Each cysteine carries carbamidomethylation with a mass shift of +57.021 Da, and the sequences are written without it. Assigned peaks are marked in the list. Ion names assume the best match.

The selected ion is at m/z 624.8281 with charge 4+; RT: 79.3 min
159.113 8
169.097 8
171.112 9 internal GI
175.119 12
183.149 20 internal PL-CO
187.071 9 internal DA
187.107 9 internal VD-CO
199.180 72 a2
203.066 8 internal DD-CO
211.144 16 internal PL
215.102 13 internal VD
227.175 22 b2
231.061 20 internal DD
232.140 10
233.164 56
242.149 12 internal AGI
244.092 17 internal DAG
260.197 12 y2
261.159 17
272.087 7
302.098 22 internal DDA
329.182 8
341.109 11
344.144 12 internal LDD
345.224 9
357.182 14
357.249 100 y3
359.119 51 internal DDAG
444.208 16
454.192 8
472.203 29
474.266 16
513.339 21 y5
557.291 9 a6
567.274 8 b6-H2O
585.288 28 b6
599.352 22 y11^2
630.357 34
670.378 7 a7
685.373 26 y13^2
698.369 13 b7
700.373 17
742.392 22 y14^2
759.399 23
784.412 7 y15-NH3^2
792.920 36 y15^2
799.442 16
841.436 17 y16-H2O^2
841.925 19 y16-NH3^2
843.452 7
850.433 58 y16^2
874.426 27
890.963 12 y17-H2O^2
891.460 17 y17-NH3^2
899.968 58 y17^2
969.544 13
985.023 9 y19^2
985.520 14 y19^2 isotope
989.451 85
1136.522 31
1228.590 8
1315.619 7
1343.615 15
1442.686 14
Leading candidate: LLDDAGIVDTNGDGVREKDGVPLK (prob. 0.99)
Mods: none
Chemical formula: C106H178N30O39
Calculated mass: 2495.2867 Da
Error: -1.4 ppm
Cleavages seen: 12 of 23
Protein: Peptide/opine/nickel uptake family ABC transporter, periplasmic substrate-binding protein (SPO2814, Q5LPN4)
Organism: Ruegeria pomeroyi
Precursor neutral mass: 2495.283 Da
Order taken from the database: D3-A5, G12-D13, G14-D19, G20-V21, L23-K24
Probable second peptide in the scan: IFDDEGVEIGR (2+, m/z 625.31): 175.119 (y1), 232.140 (y2), 261.159 (b2), 345.224 (y3), 474.266 (y4), 630.357 (y6), 759.399 (y7), 874.426 (y8), 989.451 (y9), 1136.522 (y10)

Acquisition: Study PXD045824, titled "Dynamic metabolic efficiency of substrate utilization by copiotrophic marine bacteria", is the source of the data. The study covers Alteromonas macleodii and Ruegeria pomeroyi DSS-3. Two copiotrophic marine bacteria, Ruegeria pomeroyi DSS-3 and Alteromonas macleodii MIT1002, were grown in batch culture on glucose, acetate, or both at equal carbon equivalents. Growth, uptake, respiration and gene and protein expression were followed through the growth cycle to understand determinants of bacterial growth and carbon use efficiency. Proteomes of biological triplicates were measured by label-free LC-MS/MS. Conditions of this sample: strain: DSS-3; material: cells; medium: acetate. Digestion: trypsin. Spectra were acquired on Orbitrap Fusion.